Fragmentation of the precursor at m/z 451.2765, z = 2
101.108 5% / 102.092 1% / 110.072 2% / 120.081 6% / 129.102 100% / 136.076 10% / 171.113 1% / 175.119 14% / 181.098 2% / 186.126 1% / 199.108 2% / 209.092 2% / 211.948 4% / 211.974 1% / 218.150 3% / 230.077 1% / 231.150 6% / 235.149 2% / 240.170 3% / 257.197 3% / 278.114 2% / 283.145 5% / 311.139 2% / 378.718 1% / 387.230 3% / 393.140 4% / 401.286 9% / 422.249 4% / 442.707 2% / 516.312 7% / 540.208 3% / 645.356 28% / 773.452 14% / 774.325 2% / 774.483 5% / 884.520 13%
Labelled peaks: 175.12 y1+ | 401.29 y3+ | 516.31 y4+ | 645.36 y5+ | 773.45 y6+ | 387.23 y6++ | 257.20 b2+ | 378.72 y6-NH3++ | 240.17 b2-NH3+ | 101.11 a1+
Proposed peptide: KKEDLIR
Chance of being right: 60%
Alternatives: KKEDLLR (prob. 40%)
I/L variants: identical fragment masses.
Neutral mass: 900.538 Da

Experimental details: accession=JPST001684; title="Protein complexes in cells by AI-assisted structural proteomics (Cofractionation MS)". The biological material was derived from Bacillus subtilis subsp. subtilis str. 168. The proteins underwent trypsin digestion. The measurements were made on Q Exactive.